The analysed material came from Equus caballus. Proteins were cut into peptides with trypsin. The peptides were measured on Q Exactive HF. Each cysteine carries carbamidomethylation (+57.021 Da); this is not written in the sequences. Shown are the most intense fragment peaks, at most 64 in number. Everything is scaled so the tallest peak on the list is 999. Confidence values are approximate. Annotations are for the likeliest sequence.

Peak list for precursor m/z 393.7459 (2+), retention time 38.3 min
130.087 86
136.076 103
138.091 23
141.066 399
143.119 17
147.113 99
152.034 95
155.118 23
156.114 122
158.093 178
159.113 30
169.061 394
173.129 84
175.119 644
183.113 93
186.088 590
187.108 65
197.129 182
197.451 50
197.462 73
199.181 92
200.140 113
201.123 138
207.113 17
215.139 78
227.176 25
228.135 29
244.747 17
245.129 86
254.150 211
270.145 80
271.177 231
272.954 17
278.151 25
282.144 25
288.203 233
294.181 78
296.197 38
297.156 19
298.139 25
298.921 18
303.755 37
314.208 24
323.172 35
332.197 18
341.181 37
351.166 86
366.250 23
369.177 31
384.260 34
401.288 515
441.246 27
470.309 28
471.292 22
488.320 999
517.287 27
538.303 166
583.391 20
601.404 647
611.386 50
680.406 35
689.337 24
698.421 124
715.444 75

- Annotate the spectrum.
  175.12 → y1+
288.20 → y2+
401.29 → y3+
488.32 → y4+
601.40 → y5+
715.44 → y6+
186.09 → b2+
384.26 → y3-NH3+
470.31 → y4-H2O+
471.29 → y4-NH3+
583.39 → y5-H2O+
698.42 → y6-NH3+
169.06 → b2-NH3+
282.14 → b3-NH3+
369.18 → b4-NH3+
158.09 → a2+
271.18 → a3+
173.13 → int(LS-CO)
183.11 → int(LS-H2O)
199.18 → int(LL-CO)
200.14 → int(NL-CO)
201.12 → int(LS)
227.18 → int(LL)
228.14 → int(NL)
296.20 → int(LSL-H2O)
314.21 → int(LSL)

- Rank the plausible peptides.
  ANLSLLR
Match confidence: 0.99

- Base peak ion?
  The annotation at m/z 488.320 is y4+, which stands for the last 4 residues (SLLR), charge 1+.

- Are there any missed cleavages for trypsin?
  No missed cleavages.